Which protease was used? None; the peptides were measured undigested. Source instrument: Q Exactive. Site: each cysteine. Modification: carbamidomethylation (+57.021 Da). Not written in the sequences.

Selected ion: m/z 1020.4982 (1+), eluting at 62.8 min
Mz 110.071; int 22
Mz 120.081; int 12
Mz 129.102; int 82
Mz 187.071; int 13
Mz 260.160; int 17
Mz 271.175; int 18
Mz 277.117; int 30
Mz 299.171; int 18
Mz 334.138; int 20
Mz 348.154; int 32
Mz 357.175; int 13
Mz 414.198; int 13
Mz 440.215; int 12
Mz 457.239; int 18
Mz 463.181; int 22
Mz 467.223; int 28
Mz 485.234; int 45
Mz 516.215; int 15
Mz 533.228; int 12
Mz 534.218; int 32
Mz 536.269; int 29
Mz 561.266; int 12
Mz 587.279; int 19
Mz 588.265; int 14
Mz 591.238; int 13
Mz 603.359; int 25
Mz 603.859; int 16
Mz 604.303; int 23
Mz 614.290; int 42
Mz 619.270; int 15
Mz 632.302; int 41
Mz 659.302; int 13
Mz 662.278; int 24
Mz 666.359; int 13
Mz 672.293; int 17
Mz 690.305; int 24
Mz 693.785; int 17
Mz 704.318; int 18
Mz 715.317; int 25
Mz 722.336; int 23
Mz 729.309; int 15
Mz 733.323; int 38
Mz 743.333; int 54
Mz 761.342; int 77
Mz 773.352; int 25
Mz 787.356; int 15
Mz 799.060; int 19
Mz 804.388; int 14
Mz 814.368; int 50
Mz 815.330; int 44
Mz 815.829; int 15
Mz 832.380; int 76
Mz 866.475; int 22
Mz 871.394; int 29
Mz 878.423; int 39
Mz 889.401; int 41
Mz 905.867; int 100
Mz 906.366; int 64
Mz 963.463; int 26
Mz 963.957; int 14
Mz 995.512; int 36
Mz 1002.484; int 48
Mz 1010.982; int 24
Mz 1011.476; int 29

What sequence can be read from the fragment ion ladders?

Precursor neutral mass is 1019.491 Da (m/z 1020.4982, charge state 1+).

The y-ion series, read from the C-terminus, with a start of 19.018 (water plus a proton):
y(n) 260.160: +241.142 = a gap consistent with L/I + Q
y(n) 536.269: +276.109 = a gap consistent with E + F
y(n) 722.336: +186.067 = a gap consistent with W, or A + D, or E + G
y(n) 878.423: +156.087 = a gap consistent with R, or G + V
From the last y ion to the whole peptide (MH+): 142.08 = possibly A + A

We read the b series from the N-terminus, starting from a proton (1.007):
b(n) 299.171: +298.164 = a stretch that the mass alone does not identify
b(n) 485.234: +186.063 = a gap consistent with W, or A + D, or E + G
b(n) 632.302: +147.068 = F
b(n) 761.342: +129.040 = E
b(n) 832.380: +71.038 = A
b(n) 889.401: +57.021 = G
Last b ion to whole peptide (MH+, less water): 113.09 = L/I

So far the sequence reads [142.08][156.087][186.063]FEAGL, with masses in place of the unread parts. L = Leu or Ile.

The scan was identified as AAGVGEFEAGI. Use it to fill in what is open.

142.08 = AA (calculated 142.074)
156.087 = GV (calculated 156.090)
186.063 = GE (calculated 186.064)
Its calculated mass is 1019.492 Da, and the precursor gives 1019.491.

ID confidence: secure
Peak assignments:
- 120.081: F immonium
- 260.160: y3
- 271.175: a4
- 299.171: b4
- 334.138: internal-GEF
- 348.154: internal-FEA
- 457.239: a6
- 463.181: internal-GEFE
- 467.223: b6-18
- 485.234: b6
- 536.269: y5
- 604.303: a7
- 614.290: b7-18
- 632.302: b7
- 704.318: y7-18
- 722.336: y7
- 743.333: b8-18
- 761.342: b8
- 804.388: a9
- 814.368: b9-18
- 832.380: b9
- 871.394: b10-18
- 878.423: y9
- 889.401: b10
- 1002.484: precursor-18